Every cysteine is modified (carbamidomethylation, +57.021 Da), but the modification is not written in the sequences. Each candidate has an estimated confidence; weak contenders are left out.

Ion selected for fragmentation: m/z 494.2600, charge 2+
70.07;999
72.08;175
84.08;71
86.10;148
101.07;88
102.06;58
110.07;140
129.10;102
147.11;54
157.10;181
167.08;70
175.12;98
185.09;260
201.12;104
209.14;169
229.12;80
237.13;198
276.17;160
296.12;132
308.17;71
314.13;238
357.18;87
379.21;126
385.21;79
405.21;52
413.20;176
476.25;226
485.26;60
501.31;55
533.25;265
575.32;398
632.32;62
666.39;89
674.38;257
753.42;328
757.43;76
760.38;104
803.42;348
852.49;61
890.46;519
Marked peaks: 175.12 -> y1, 276.17 -> y2, 405.21 -> y3, 476.25 -> y4, 575.32 -> y5, 674.38 -> y6, 803.42 -> y7, 890.46 -> y8, 185.09 -> b2, 314.13 -> b3, 413.20 -> b4, 167.08 -> b2-18, 296.12 -> b3-18, 157.10 -> a2, 385.21 -> a4, 485.26 -> p-18^2, 201.12 -> internal Q[Deamidated]V-28, 229.12 -> internal Q[Deamidated]V, 70.07 -> imm. P, 72.08 -> imm. V, 102.06 -> imm. E
Putative peptide: PSQ[Deamidated]VVAETR
Est. probability: 99%
Calculated monoisotopic mass: 986.5033 Da | Precursor mass error: +2.2 ppm | Protein: Elongation factor 2 (EEF2, P13639) | Location: 831-839 | Stretches of unproven order: none

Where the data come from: Sample species: Homo sapiens. Fragmentation was carried out by HCD.